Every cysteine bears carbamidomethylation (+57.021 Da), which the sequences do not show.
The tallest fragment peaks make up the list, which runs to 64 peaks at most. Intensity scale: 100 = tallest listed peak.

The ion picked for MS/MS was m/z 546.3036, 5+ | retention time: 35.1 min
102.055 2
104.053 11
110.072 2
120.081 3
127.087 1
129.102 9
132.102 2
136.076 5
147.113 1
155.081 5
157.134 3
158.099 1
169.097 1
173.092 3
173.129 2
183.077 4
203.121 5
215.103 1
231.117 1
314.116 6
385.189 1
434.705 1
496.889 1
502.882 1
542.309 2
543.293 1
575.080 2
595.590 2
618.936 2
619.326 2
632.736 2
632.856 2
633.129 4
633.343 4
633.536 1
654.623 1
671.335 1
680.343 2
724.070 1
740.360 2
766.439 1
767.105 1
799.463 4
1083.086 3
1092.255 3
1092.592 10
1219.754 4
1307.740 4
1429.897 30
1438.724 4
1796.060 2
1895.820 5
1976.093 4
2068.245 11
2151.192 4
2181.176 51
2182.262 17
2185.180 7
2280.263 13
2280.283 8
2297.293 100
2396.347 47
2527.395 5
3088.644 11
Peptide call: EAMVDNWRPAQPLKNRKIKASFK, probability 90%
Precursor mass error: +0.5 ppm
Intensity explained: 62%
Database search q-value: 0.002
Observed mass: 2726.482 Da
Labelled peaks: y1 +K 147.113; y10 1219.754; y12 +PL 1429.897; y17 2068.245; y18 +N 2182.262; y19 +D 2297.293; y19+++ 766.439; y20 +V 2396.347; y20+++ 799.463; y21 +M 2527.395; y1-H2O 129.102; y19-NH3 2280.263; b2-H2O 183.077; b3-H2O 314.116; a1 102.055; a2 173.092; internal PA 169.097; internal MV-CO 203.121; internal VD 215.103; internal MV 231.117; immonium M 104.053; immonium F 120.081

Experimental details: The sample was taken from Mus musculus. The experiment did not involve protease digestion of the sample. The spectra were recorded on Q Exactive.